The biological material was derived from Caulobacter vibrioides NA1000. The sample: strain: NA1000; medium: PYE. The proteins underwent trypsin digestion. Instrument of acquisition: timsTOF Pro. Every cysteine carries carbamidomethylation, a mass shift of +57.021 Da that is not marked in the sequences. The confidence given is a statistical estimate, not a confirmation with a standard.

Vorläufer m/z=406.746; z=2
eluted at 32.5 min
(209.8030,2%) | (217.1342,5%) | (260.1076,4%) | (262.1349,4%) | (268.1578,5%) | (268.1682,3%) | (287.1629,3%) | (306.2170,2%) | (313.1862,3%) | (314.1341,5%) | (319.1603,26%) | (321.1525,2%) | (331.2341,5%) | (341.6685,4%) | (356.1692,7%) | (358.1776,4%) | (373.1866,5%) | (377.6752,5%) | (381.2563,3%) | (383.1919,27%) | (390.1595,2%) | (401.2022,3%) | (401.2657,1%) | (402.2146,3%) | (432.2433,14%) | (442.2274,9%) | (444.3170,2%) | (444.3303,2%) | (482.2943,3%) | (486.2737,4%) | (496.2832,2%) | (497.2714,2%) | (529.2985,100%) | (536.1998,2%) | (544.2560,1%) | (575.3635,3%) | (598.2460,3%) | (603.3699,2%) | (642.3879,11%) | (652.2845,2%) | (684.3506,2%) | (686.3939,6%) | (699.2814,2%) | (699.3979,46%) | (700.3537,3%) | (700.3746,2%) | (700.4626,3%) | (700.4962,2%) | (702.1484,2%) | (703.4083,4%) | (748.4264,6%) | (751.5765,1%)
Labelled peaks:
* 262.1349 = y(2)
* 319.1603 = y(3)
* 432.2433 = y(4)
* 529.2985 = y(5)
* 642.3879 = y(6)
* 699.3979 = y(7)
* 381.2563 = b(4)
* 313.1862 = y(6)-NH3++
* 383.1919 = int(PLGD)
Best candidate: LGLPLGDK - near certain, 99%
Modifications: none
Theoretical neutral mass: 811.4804 Da
Intensity explained: 62%
Backbone bonds with an ion: 6 of 7
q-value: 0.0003
Protein match: Abi superfamily/CAAX amino terminal protease (CCNA_03885, A0A0H3IC28)
Position in protein: 94-101
Organism: Caulobacter vibrioides